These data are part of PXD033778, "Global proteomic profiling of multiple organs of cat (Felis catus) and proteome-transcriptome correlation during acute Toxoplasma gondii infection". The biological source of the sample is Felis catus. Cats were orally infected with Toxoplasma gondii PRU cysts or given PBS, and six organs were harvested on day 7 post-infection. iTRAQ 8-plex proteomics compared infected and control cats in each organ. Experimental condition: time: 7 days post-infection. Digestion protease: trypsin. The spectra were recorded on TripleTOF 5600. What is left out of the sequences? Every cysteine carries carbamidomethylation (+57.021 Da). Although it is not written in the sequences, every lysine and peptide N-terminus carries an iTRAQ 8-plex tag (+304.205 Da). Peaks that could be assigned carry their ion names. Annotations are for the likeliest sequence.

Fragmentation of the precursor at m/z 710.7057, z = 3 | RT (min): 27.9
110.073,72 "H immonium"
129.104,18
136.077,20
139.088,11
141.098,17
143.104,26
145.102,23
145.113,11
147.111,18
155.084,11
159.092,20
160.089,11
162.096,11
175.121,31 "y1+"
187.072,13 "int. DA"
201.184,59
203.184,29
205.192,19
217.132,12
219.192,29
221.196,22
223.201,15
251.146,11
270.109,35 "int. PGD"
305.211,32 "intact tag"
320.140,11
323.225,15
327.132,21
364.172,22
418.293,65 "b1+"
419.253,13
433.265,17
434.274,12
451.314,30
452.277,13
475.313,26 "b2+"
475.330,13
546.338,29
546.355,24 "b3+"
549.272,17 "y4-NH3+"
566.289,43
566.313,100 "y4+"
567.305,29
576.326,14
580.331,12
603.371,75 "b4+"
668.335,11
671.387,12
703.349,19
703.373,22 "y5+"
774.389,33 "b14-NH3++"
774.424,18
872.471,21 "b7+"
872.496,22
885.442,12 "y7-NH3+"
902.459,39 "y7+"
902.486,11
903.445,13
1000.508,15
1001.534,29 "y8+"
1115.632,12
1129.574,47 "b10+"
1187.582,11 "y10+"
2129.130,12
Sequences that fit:
#1 LGAGPGDAGEVQAHPFFR: 0.99
PTMs: only the fixed ones
Intensity explained: 46%
Backbone bonds with an ion: 11 of 17
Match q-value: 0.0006
Protein's organism: Felis catus
Observed mass: 2129.095 Da